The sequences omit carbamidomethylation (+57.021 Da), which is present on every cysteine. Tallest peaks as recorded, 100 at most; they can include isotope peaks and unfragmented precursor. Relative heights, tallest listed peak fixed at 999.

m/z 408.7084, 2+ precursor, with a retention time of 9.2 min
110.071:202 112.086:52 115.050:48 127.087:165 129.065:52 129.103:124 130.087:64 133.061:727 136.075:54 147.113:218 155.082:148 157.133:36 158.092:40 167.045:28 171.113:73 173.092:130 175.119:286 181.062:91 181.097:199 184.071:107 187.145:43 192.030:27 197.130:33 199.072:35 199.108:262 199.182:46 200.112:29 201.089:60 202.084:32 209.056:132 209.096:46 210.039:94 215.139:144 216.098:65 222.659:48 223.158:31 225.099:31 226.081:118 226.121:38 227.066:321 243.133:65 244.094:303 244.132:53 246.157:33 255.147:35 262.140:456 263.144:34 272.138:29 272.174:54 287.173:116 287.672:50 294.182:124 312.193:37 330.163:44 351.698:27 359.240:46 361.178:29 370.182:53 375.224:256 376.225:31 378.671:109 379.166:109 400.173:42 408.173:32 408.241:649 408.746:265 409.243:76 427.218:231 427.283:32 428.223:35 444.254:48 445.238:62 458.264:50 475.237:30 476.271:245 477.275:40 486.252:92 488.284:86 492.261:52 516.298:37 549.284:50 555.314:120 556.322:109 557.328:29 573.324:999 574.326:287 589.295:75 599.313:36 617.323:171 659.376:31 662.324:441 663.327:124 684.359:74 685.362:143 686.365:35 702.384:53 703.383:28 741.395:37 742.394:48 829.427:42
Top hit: DQPTIDK
Estimated probability: 98%
PTMs: none
Monoisotopic mass: 815.4025 Da
Cleavages seen: 5 of 6
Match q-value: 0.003
From protein: Protein S100-A12 (S100A12, P79105)
Location: 50-56
Species: Bos taurus
Observed mass: 815.402 Da
Fragment matches: y1-H2O at 129.103 | y1-NH3 at 130.087 | y1 at 147.113 | a2 at 216.098 | b2-H2O at 226.081 | b2-NH3 at 227.066 | b2 at 244.094 | y2-H2O at 244.132 | y2 at 262.140 | y2 iso1 at 263.144 | internal-PTI-H2O at 294.182 | internal-PTI at 312.193 | y3 at 375.224 | y3 iso1 at 376.225 | internal-PTID at 427.218 | internal-PTID iso1 at 428.223 | y4-H2O at 458.264 | y4 at 476.271 | y4 iso1 at 477.275 | y5-H2O at 555.314 | y5 at 573.324 | y5 iso1 at 574.326 | y6-NH3 at 684.359

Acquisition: Organism: Bos taurus. Conditions of this sample: strain: Holstein; material: rumen epithelium. Digestion of the proteins employed trypsin. Spectra were recorded on Q Exactive HF using HCD fragmentation.